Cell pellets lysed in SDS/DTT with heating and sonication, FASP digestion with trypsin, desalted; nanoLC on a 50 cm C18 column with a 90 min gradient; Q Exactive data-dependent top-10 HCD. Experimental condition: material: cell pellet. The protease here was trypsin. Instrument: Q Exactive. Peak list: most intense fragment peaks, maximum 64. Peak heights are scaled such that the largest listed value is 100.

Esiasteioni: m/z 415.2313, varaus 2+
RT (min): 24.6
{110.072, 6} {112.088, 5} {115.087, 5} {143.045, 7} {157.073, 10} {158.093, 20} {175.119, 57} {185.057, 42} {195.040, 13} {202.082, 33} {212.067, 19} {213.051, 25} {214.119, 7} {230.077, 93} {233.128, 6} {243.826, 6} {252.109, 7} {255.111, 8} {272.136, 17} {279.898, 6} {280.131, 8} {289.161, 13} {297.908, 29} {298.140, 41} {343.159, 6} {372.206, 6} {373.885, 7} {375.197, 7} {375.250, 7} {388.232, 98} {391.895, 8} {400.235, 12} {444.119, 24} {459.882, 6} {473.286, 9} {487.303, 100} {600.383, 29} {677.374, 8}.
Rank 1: DNIVVNR
Estimated confidence: 0.99
Other candidates: n/a
Modifications: none | Theoretical neutral mass: 828.4454 Da | Mass error: +3.2 ppm | Matched intensity: 64% | Order not shown by the fragments: D1-N2
Marked peaks: 487.303 y4; 388.232 y3; 230.077 b2; 175.119 y1; 202.082 a2; 600.383 y5; 213.051 b2-NH3; 158.093 y1-NH3; 212.067 b2-H2O; 272.136 y2-NH3; 289.161 y2; 214.119 int(VN); 343.159 b3; 112.088 immonium R-NH3